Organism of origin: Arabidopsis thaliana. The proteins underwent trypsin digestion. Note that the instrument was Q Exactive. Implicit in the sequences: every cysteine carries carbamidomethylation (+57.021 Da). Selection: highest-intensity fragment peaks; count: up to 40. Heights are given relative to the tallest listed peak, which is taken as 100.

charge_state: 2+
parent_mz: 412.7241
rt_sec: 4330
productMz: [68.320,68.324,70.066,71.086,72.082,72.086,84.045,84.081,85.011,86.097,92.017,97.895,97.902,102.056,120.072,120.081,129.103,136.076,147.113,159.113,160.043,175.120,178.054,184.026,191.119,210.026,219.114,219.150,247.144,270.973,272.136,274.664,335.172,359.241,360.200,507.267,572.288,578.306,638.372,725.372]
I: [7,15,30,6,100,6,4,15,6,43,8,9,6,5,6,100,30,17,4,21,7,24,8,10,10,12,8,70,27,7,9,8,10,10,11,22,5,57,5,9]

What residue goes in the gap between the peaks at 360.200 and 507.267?
A residue mass of 147.068, that of phenylalanine (F), matches the observed gap of 147.067.

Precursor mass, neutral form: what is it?
From (m/z − 1.00728) × 2 we get 823.434 Da.

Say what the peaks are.
175.120 y1 +R, 360.200 y3 +AN, 507.267 y4 +F, 578.306 y5 +A, 725.372 y6 +F, 247.144 b2 +VF, 272.136 y2-NH3, 219.150 a2, 191.119 internal-FA-CO, 219.114 internal-FA, 72.082 immonium V, 120.081 immonium F

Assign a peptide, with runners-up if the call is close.
VFAFANR
Certainty: very high
Other contenders: none in contention

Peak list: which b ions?
b2.

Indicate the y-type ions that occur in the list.
y1, y3, y4, y5 and y6.